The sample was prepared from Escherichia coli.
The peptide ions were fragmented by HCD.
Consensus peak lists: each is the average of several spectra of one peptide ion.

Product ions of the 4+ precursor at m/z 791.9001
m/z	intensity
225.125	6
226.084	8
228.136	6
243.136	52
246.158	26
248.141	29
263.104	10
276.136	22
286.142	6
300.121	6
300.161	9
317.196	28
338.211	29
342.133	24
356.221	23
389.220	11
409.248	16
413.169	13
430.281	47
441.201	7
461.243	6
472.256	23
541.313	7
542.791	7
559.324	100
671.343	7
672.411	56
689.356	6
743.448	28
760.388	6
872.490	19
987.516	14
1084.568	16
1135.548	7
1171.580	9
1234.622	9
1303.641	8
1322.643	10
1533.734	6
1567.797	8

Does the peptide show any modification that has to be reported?
No.

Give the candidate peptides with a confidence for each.
ELLAFDAPDLDLFHPAEVSPDEAIELAAR
Conf.: secure

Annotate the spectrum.
| m/z | ion |
|---|---|
| 225.125 | b2-H2O+ |
| 243.136 | b2+ |
| 246.158 | y2+ |
| 263.104 | int. FD |
| 300.121 | int. SPD |
| 300.161 | int. AEV |
| 317.196 | y3+ |
| 338.211 | b3-H2O+ |
| 342.133 | int. PDE |
| 356.221 | b3+ |
| 409.248 | b4-H2O+ |
| 413.169 | int. PDEA |
| 430.281 | y4+ |
| 441.201 | int. PDLD |
| 541.313 | y5-H2O+ |
| 542.791 | y10++ |
| 559.324 | y5+ |
| 671.343 | b6-H2O+ |
| 672.411 | y6+ |
| 689.356 | b6+ |
| 743.448 | y7+ |
| 760.388 | b7+ |
| 872.490 | y8+ |
| 987.516 | y9+ |
| 1084.568 | y10+ |
| 1303.641 | b24++ |
| 1567.797 | y15+ |

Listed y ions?
y2, y3, y4, y5, y6, y7, y8, y9, y10 and y15.